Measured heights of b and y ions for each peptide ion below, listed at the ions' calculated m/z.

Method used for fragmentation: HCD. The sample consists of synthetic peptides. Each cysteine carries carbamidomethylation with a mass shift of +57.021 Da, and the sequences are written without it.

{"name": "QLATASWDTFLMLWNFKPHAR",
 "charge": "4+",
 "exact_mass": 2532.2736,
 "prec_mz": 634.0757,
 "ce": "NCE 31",
 "productMz": [175.1190, 242.1499, 313.1870, 414.2347, 435.2407, 480.2677, 485.2718, 528.2803, 554.2975, 572.3038, 584.8223, 608.3627, 650.3426, 706.8846, 755.4311, 780.4188, 830.9427, 869.4741, 873.4101, 888.4561, 1055.5533, 1168.6375],
 "y": [34, 22, 15, 4, 6, 100, 6, 51, 23, 16, 52, 29, 89, 78, 29, 38, 29, 28, 7, 27, 29, 7],
 "ann": ["y1", "b2", "b3", "b4", "y7²⁺", "y4", "b5", "y8²⁺", "y13³⁺", "b6", "y9²⁺", "y5", "y10²⁺", "y11²⁺", "y6", "y12²⁺", "y13²⁺", "y7", "b8", "y14²⁺", "y8", "y9"]}

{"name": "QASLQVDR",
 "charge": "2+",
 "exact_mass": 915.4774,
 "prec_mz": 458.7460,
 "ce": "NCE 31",
 "productMz": [175.1190, 200.1030, 259.1401, 287.1350, 290.1459, 315.6821, 389.2143, 400.2191, 517.2729, 630.3569, 717.3890, 788.4261],
 "y": [59, 12, 3, 3, 24, 3, 60, 3, 98, 29, 100, 19],
 "ann": ["y1", "b2", "y4²⁺", "b3", "y2", "y5²⁺", "y3", "b4", "y4", "y5", "y6", "y7"]}

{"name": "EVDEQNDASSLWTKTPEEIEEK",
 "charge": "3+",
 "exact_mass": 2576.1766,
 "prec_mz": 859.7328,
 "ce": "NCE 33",
 "productMz": [147.1128, 229.1183, 276.1554, 344.1452, 405.1980, 518.2820, 647.3246, 795.4065, 838.9225, 873.4200, 874.4411, 931.9545, 974.4677, 988.9760, 1102.5626, 1175.0400, 1389.6897],
 "y": [35, 33, 33, 11, 22, 19, 19, 17, 24, 100, 59, 26, 68, 37, 32, 15, 19],
 "ann": ["y1", "b2", "y2", "b3", "y3", "y4", "y5", "y13²⁺", "y14²⁺", "y7", "y15²⁺", "y16²⁺", "y8", "y17²⁺", "y9", "y20²⁺", "y11"]}